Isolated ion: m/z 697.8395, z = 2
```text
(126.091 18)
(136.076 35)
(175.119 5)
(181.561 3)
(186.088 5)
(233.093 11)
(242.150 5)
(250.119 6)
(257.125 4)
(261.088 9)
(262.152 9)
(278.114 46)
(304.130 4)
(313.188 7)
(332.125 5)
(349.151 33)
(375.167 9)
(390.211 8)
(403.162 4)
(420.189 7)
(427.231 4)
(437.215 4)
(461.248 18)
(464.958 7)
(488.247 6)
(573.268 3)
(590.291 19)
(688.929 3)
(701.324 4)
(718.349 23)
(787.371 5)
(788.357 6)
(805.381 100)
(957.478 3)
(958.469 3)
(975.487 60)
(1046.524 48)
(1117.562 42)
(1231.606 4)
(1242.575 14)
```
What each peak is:
  175.119 y1 +R
  262.152 y2 +S
  390.211 y3 +Q
  461.248 y4 +A
  718.349 y6 +QE
  975.487 y8 +K[Acetyl]S
  488.247 y8^2
  1046.524 y9 +A
  1117.562 y10 +A
  1231.606 y11 +N
  278.114 b2 +YN
  349.151 b3 +A
  420.189 b4 +A
  590.291 b5 +K[Acetyl]
  805.381 b7 +SQ
  701.324 y6-NH3
  957.478 y8-H2O
  958.469 y8-NH3
  261.088 b2-NH3
  332.125 b3-NH3
  403.162 b4-NH3
  573.268 b5-NH3
  787.371 b7-H2O
  788.357 b7-NH3
  250.119 a2
  186.088 int(NA)
  242.150 int(AK[Acetyl])
  257.125 int(NAA)
  313.188 int(AAK[Acetyl])
  427.231 int(NAAK[Acetyl])
  126.091 Imm-K(ac)-NH3
  136.076 Imm-Y
Plausible peptides:
* YNAAK[Acetyl]SQEAQSR: 99%
Mods: acetylation on K5 | Monoisotopic mass: 1393.6586 Da | Mass error: +4.2 ppm | Backbone bonds with an ion: 11 of 11 | Protein match: Protein GCN20 (GCN20, P43535) | Residues: 487-498

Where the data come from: The specimen is from Saccharomyces cerevisiae. The protein sample was treated with trypsin for digestion. Recorded with HCD fragmentation (instrument: Orbitrap Eclipse).